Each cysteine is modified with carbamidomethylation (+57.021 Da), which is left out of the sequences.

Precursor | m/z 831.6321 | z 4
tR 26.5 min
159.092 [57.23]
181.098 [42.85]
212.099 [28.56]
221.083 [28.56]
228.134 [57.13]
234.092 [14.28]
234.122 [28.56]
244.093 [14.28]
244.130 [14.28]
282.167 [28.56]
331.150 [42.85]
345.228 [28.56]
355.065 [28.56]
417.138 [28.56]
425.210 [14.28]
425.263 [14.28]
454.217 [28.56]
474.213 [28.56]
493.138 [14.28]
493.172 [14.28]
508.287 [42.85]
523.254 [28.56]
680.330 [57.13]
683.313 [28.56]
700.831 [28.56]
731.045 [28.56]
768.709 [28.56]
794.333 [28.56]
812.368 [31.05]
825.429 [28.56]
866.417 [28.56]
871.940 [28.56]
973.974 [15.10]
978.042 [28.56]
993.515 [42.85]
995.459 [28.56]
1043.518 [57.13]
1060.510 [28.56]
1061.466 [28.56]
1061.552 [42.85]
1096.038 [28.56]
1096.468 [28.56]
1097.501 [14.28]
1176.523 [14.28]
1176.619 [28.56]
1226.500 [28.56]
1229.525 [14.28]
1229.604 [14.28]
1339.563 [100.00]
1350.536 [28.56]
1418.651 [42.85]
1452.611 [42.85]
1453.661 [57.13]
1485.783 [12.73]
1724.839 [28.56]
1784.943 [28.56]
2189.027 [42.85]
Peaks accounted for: {"345.228": "y3 +VAR", "508.287": "y4 +Y", "680.330": "y6 +GD", "866.417": "y7 +W", "1096.468": "y9 +DD", "1339.563": "y11 +NE", "1452.611": "y12 +L", "331.150": "b6++", "474.213": "b9++ +QGT", "1060.510": "b10 +L", "1418.651": "b13 +PTC", "700.831": "b13-H2O++", "1724.839": "b16-H2O", "417.138": "internal-DDW", "683.313": "internal-PTCPNL", "159.092": "Imm-W"}
Leading candidate: HASHLDQGTLPTCPNLELNEDDWGDYVAR, fairly confident
Mods: only the fixed ones | Calculated monoisotopic mass: 3322.4949 Da | Explained intensity: 36% | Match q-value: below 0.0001 | Neutral mass: 3322.499 Da

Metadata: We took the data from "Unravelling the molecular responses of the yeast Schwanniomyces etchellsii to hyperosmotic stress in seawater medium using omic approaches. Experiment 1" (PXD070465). The sample: organism: Schwanniomyces etchellsii; strain: CECT 11406; material: yeast cells. Protein cleavage by trypsin. MS used: TripleTOF 6600+.